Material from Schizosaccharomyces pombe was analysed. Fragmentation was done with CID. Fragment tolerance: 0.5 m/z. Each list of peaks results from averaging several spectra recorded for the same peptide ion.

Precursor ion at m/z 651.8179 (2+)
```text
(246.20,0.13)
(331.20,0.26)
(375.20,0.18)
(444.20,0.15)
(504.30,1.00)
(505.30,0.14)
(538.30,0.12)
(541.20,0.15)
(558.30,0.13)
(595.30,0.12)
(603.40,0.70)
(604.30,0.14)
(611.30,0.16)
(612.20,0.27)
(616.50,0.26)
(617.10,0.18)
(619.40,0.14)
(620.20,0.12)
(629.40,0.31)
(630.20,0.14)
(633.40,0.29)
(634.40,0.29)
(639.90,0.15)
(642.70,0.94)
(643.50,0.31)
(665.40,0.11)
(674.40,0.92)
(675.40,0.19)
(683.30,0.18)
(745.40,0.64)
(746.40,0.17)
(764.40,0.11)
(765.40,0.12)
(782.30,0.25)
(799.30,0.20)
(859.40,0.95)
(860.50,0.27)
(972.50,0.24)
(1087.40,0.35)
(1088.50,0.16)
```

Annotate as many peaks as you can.
y2 at 246.20, b3 at 331.20, y3 at 375.20, b4 at 444.20, y4 at 504.30, y4 iso1 at 505.30, b5-NH3 at 541.20, b5 at 558.30, y5 at 603.40, y5 iso1 at 604.30, b6-H2O at 611.30, b6-NH3 at 612.20, b6 at 629.40, parent-H2O^2 at 642.70, y6 at 674.40, y6 iso1 at 675.40, b7-NH3 at 683.30, y7 at 745.40, y7 iso1 at 746.40, b8-NH3 at 782.30, b8 at 799.30, y8 at 859.40, y8 iso1 at 860.50, y9 at 972.50, y10 at 1087.40, y10 iso1 at 1088.50

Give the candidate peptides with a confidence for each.
TNDLNAAVEEAR
Match probability: 0.99